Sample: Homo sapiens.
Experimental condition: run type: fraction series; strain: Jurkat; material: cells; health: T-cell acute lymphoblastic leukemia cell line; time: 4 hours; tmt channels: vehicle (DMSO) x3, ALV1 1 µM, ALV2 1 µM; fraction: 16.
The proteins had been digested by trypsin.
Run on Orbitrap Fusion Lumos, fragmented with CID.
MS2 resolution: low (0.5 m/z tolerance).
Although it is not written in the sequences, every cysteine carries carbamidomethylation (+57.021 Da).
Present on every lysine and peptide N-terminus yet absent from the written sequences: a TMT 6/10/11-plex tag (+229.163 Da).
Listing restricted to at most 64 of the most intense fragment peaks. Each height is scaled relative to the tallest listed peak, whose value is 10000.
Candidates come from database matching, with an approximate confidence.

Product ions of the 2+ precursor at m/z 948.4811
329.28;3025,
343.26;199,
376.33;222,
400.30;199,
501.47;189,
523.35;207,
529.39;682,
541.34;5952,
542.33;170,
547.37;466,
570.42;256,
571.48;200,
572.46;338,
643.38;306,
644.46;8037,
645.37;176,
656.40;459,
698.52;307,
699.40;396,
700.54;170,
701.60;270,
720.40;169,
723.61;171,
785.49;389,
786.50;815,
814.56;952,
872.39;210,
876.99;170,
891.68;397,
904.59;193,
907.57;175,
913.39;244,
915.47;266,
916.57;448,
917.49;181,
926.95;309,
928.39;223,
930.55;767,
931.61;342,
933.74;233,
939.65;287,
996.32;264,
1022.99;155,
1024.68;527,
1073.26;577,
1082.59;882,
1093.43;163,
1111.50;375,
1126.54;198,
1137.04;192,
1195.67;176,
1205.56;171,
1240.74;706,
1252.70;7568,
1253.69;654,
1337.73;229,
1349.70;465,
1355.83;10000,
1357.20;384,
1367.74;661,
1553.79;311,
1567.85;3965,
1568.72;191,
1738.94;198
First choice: LGEN[+0.9840]GLPISEDPDGPR (confident, 98%)
Modifications: deamidation on N4; Calculated monoisotopic mass: 1894.9475 Da; Precursor error: +0.1 ppm; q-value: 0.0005; Observed mass: 1894.948 Da; Order taken from the database: G2-E3, P7-I8, P12-D13, G14-R16
Ions assigned: 1355.83 b11 | 644.46 b4 | 1252.70 y12 | 541.34 y5 | 1567.85 b13 | 329.28 y3 | 814.56 b6 | 1082.59 y10 | 786.50 a6 | 1240.74 b10 | 529.39 b3 | 1367.74 y13 | 1253.69 y12 isotope | 1024.68 b8 | 1349.70 y13-H2O | 656.40 y6 | 785.49 y7 | 1553.79 y15 | 939.65 parent-H2O^2+ | 701.60 b5 | 1337.73 b11-H2O | 872.39 y8 | 523.35 y5-H2O | 1568.72 b13 isotope | 645.37 b4 isotope | 542.33 y5 isotope